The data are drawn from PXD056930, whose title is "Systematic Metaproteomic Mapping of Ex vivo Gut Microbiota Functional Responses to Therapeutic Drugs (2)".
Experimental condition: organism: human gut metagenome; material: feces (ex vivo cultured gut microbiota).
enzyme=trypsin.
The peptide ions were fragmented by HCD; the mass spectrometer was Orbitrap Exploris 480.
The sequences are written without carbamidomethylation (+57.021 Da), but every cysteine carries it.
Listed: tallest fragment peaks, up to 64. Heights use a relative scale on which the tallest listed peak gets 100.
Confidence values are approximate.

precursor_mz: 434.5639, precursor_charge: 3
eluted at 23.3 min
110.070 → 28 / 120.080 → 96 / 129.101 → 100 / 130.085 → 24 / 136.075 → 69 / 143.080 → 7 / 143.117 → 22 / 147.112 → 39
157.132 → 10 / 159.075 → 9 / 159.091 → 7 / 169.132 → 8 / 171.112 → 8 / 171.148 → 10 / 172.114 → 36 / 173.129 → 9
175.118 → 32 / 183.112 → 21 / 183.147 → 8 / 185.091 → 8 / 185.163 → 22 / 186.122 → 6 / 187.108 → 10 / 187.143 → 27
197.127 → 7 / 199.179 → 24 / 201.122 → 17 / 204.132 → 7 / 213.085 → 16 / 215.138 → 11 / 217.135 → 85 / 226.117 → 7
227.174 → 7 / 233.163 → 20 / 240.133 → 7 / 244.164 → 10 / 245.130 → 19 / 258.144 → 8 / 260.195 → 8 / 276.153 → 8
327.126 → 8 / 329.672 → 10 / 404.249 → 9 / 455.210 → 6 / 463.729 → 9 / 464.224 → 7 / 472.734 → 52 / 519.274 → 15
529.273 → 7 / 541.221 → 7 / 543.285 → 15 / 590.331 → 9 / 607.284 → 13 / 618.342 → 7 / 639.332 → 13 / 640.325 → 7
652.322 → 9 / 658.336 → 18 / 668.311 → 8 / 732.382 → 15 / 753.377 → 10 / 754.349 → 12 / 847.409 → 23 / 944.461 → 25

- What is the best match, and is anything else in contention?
  MILPDNVDKEK
Estimated probability: 99%
Not ruled out: none

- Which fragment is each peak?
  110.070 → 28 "?" / 120.080 → 96 "?" / 129.101 → 100 "y1-H2O" / 130.085 → 24 "y1-NH3" / 136.075 → 69 "?" / 143.080 → 7 "?" / 143.117 → 22 "?" / 147.112 → 39 "y1"
157.132 → 10 "?" / 159.075 → 9 "?" / 159.091 → 7 "?" / 169.132 → 8 "?" / 171.112 → 8 "?" / 171.148 → 10 "?" / 172.114 → 36 "?" / 173.129 → 9 "?"
175.118 → 32 "?" / 183.112 → 21 "?" / 183.147 → 8 "?" / 185.091 → 8 "?" / 185.163 → 22 "?" / 186.122 → 6 "?" / 187.108 → 10 "?" / 187.143 → 27 "?"
197.127 → 7 "?" / 199.179 → 24 "?" / 201.122 → 17 "?" / 204.132 → 7 "?" / 213.085 → 16 "?" / 215.138 → 11 "?" / 217.135 → 85 "a2" / 226.117 → 7 "?"
227.174 → 7 "?" / 233.163 → 20 "?" / 240.133 → 7 "?" / 244.164 → 10 "?" / 245.130 → 19 "b2" / 258.144 → 8 "y2-H2O" / 260.195 → 8 "?" / 276.153 → 8 "y2"
327.126 → 8 "int. PDN" / 329.672 → 10 "?" / 404.249 → 9 "y3" / 455.210 → 6 "?" / 463.729 → 9 "y8-H2O(2+)" / 464.224 → 7 "y8-NH3(2+)" / 472.734 → 52 "y8(2+)" / 519.274 → 15 "y4"
529.273 → 7 "y9(2+)" / 541.221 → 7 "int. PDNVD" / 543.285 → 15 "?" / 590.331 → 9 "?" / 607.284 → 13 "?" / 618.342 → 7 "y5" / 639.332 → 13 "?" / 640.325 → 7 "?"
652.322 → 9 "?" / 658.336 → 18 "?" / 668.311 → 8 "?" / 732.382 → 15 "y6" / 753.377 → 10 "?" / 754.349 → 12 "?" / 847.409 → 23 "y7" / 944.461 → 25 "y8"

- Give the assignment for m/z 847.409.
  The ion observed at m/z 847.409 is y7. It represents the last 7 residues (DNVDKEK), charge 1+.

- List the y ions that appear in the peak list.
  y1, y2, y3, y4, y5, y6, y7, y8 and y9.